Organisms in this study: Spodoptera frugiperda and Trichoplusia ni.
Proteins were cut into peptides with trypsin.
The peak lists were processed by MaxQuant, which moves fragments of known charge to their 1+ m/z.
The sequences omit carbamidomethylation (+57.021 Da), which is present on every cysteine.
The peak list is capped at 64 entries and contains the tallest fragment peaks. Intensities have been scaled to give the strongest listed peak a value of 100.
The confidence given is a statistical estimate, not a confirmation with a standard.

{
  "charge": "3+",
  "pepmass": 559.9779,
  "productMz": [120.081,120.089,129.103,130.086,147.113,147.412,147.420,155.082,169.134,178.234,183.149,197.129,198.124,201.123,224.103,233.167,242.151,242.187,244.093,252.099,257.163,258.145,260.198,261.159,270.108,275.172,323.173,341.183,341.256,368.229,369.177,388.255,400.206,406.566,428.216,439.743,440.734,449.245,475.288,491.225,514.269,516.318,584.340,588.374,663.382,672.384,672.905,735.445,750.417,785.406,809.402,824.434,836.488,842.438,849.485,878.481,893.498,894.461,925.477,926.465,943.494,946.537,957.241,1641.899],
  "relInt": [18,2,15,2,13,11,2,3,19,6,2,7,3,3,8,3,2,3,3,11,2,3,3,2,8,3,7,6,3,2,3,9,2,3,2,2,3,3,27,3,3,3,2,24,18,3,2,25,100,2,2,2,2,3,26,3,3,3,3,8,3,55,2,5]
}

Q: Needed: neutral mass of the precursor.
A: 1676.912 Da, i.e. (m/z − 1.00728) × 3.

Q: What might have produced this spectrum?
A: KLVNESNGTFLSLQK, 0.99

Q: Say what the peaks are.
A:
m/z 120.081: imm F
m/z 129.103: y1-H2O
m/z 130.086: y1-NH3
m/z 147.113: y1
m/z 242.187: b2
m/z 257.163: y2-H2O
m/z 258.145: y2-NH3
m/z 275.172: y2
m/z 341.256: b3
m/z 368.229: y6^2
m/z 388.255: y3
m/z 475.288: y4
m/z 584.340: b5
m/z 588.374: y5
m/z 735.445: y6
m/z 785.406: b7
m/z 824.434: b8-H2O
m/z 836.488: y7
m/z 842.438: b8
m/z 925.477: b9-H2O
m/z 926.465: b9-NH3
m/z 943.494: b9

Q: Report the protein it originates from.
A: Nuclear pore complex protein Nup85 (LOC113492237, A0A7E5VAW0, Trichoplusia ni), residues 80 to 94.

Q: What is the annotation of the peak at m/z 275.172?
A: It is y2 at m/z 275.172: the last 2 residues (QK), charge 1+.

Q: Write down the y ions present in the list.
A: y1, y2, y3, y4, y5, y6 and y7.